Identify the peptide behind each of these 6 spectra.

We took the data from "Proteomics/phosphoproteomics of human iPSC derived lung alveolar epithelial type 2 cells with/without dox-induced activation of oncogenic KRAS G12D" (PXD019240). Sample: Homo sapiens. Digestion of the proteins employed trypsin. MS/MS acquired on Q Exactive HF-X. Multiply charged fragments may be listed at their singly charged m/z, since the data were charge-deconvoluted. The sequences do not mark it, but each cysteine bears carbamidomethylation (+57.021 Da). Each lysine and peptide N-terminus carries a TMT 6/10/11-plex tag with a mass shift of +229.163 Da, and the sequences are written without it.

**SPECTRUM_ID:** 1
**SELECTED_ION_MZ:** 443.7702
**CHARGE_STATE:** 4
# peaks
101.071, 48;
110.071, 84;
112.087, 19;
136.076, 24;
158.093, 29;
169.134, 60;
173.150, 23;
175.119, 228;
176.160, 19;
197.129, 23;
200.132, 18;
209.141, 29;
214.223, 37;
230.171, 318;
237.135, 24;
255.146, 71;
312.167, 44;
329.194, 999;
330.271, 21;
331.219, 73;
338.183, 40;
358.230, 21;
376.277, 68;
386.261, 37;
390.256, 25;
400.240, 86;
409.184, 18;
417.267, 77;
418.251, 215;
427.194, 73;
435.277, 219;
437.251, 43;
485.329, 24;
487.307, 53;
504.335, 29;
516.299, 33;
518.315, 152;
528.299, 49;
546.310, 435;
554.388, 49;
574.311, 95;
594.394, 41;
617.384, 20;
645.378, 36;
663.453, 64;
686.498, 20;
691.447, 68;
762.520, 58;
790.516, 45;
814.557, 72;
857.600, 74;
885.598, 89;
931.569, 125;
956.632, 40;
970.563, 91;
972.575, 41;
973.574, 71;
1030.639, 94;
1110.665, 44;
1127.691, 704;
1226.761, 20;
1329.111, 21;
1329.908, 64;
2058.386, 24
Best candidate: TSQVPVKHVYR - confident, 99%
PTMs: only the fixed ones
Elemental formula: C75[13C]8H136N20[15N]2O20
Monoisotopic mass: 1771.0510 Da
Precursor error: +0.4 ppm
Organism: Homo sapiens
Ion assignments: 101.071 is imm(Q); 110.071 is imm(H); 112.087 is imm(R-NH3); 136.076 is imm(Y); 158.093 is y1-NH3; 169.134 is int VP-CO; 175.119 is y1; 197.129 is int VP; 209.141 is int HV-CO; 230.171 is tag ion; 237.135 is int HV; 331.219 is b1; 338.183 is y2; 390.256 is a2; 400.240 is b2-H2O; 418.251 is b2; 437.251 is y3; 518.315 is a3; 528.299 is b3-H2O; 546.310 is b3; 554.388 is int PVK; 574.311 is y4; 594.394 is int VKH; 617.384 is a4; 645.378 is b4; 691.447 is int PVKH; 790.516 is int PVKHV; 931.569 is y5; 1030.639 is y6; 1110.665 is y7-NH3; 1127.691 is y7; 1226.761 is y8

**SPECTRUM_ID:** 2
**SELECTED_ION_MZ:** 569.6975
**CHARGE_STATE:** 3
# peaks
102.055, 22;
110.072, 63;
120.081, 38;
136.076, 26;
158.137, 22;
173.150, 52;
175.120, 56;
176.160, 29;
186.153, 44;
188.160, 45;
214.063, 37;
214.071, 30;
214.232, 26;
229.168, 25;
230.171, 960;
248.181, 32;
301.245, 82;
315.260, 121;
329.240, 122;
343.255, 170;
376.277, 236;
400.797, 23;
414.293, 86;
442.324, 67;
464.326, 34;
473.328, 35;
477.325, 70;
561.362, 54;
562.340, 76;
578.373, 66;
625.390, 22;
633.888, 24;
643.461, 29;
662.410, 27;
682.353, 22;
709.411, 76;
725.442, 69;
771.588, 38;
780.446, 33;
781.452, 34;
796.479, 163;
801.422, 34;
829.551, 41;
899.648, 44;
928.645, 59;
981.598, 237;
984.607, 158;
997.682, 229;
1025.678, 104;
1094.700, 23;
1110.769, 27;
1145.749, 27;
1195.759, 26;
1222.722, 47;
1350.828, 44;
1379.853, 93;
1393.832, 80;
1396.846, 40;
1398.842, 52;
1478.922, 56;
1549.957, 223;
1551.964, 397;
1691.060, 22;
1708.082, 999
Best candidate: VLKQAFGEK - probable, 90%
PTMs: only the fixed ones
Elemental formula: C71[13C]12H138N15[15N]3O19
Monoisotopic mass: 1706.0699 Da
Precursor error: +0.4 ppm
Organism: Homo sapiens
Ion assignments: 102.055 is imm(E); 120.081 is imm(F); 230.171 is tag ion; 301.245 is a1; 329.240 is b1; 376.277 is y1; 442.324 is b2; 464.326 is b4^2; 562.340 is y3; 709.411 is y4; 771.588 is a3; 780.446 is y5; 1145.749 is b6

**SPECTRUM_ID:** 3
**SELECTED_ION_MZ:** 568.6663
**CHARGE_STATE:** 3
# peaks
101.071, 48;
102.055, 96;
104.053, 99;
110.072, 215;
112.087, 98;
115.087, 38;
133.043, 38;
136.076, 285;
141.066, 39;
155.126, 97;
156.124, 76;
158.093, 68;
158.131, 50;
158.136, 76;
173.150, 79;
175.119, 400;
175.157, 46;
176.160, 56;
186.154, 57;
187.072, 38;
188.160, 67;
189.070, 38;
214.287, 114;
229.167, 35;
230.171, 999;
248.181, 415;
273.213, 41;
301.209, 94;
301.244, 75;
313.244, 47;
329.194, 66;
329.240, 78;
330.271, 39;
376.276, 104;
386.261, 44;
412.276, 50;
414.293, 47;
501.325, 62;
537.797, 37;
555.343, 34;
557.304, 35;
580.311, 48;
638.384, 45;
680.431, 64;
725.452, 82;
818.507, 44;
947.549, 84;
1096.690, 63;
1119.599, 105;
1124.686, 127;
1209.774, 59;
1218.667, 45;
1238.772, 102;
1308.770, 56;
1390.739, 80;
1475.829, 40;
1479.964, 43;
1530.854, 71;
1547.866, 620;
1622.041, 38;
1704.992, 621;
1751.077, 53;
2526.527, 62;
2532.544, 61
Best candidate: ALSHKELYER - confident, 99%
PTMs: only the fixed ones
Elemental formula: C71[13C]8H128N18[15N]2O21
Monoisotopic mass: 1702.9772 Da
Precursor error: -0.1 ppm
Organism: Homo sapiens
Ion assignments: 102.055 is imm(E); 110.072 is imm(H); 112.087 is imm(R-NH3); 136.076 is imm(Y); 158.093 is y1-NH3; 175.119 is y1; 230.171 is tag ion; 273.213 is a1; 301.209 is b1; 414.293 is b2; 501.325 is b3; 580.311 is y4; 638.384 is b4; 1096.690 is a6; 1124.686 is b6

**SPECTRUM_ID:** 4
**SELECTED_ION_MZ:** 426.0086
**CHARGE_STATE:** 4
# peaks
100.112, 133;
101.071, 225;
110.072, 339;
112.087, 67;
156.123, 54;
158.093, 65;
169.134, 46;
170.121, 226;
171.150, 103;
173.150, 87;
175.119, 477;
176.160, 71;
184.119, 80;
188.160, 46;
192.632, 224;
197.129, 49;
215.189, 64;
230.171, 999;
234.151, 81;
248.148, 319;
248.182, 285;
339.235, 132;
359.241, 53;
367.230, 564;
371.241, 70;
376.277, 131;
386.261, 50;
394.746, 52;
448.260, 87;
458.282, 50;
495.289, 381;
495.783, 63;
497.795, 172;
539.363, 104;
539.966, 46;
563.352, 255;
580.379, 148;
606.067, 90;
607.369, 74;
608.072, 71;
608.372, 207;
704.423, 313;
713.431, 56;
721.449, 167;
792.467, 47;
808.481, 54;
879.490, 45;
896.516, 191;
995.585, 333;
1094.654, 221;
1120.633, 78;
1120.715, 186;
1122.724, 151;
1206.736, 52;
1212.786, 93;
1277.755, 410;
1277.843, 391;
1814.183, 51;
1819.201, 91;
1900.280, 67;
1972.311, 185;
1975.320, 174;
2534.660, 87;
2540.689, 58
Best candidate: HQLVVSSPPRPVR - confident, 99%
PTMs: only the fixed ones
Elemental formula: C73[13C]4H130N23[15N]O19
Monoisotopic mass: 1700.0049 Da
Precursor error: +0.3 ppm
Organism: Homo sapiens
Ion assignments: 101.071 is imm(Q); 110.072 is imm(H); 112.087 is imm(R-NH3); 158.093 is y1-NH3; 175.119 is y1; 184.119 is b1^2; 230.171 is tag ion; 248.148 is b2^2; 339.235 is a1; 367.230 is b1; 371.241 is y3; 448.260 is y8^2; 495.289 is b2; 497.795 is y9^2; 580.379 is a3; 607.369 is y5-NH3; 608.372 is b3; 704.423 is y6-NH3; 721.449 is y6; 808.481 is y7; 1206.736 is y11

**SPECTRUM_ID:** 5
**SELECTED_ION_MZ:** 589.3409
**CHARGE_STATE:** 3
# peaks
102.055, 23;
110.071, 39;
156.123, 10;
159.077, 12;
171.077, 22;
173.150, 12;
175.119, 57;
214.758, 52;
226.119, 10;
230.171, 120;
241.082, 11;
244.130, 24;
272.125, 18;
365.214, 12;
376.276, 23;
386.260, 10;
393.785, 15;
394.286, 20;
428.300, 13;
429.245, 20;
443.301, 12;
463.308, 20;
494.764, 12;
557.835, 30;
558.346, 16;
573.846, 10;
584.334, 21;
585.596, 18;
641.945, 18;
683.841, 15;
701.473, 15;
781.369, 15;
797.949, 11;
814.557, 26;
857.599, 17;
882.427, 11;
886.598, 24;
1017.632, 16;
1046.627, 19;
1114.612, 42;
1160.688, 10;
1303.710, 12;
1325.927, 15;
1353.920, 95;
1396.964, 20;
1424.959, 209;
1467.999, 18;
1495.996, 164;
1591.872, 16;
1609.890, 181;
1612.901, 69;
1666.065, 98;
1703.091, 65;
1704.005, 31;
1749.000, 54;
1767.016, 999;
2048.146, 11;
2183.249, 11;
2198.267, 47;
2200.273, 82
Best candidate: KNLACEESK - probable, 90%
PTMs: only the fixed ones
Elemental formula: C67[13C]12H135N16[15N]3O23S
Monoisotopic mass: 1765.0013 Da
Precursor error: -0.2 ppm
Organism: Homo sapiens
Ion assignments: 102.055 is imm(E); 230.171 is tag ion; 376.276 is y1; 443.301 is b4^2; 463.308 is y2; 701.473 is b2; 814.557 is b3; 1303.710 is b7

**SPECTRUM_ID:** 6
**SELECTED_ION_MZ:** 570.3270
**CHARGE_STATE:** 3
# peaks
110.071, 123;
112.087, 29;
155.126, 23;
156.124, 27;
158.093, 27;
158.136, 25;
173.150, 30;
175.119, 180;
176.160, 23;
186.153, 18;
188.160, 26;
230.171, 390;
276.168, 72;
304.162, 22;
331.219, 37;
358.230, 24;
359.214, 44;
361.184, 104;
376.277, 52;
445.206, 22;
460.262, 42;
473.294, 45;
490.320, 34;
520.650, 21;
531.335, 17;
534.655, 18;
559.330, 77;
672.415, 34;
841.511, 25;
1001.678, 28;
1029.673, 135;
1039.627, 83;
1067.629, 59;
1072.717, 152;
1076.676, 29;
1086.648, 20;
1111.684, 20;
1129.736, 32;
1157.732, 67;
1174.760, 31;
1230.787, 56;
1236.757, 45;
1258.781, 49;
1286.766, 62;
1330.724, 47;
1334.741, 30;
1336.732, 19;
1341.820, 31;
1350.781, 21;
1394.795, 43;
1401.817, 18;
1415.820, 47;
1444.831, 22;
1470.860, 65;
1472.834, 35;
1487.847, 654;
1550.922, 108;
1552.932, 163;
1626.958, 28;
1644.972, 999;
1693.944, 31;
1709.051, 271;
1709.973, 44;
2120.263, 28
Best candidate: ETVIKQTM[Oxidation]ER - probable, 90%
PTMs: oxidation on M8
Elemental formula: C67[13C]8H131N17[15N]2O23S
Monoisotopic mass: 1707.9595 Da
Precursor error: -0.2 ppm
Organism: Homo sapiens
Ion assignments: 112.087 is imm(R-NH3); 158.093 is y1-NH3; 175.119 is y1; 230.171 is tag ion; 304.162 is y2; 331.219 is a1; 359.214 is b1; 460.262 is b2; 531.335 is a3; 559.330 is b3; 672.415 is b4; 1001.678 is a5; 1029.673 is b5; 1086.648 is y7-CH4SO; 1129.736 is a6; 1157.732 is b6; 1230.787 is a7; 1258.781 is b7; 1286.766 is y9-CH4SO; 1341.820 is b8-CH4SO; 1470.860 is b9-CH4SO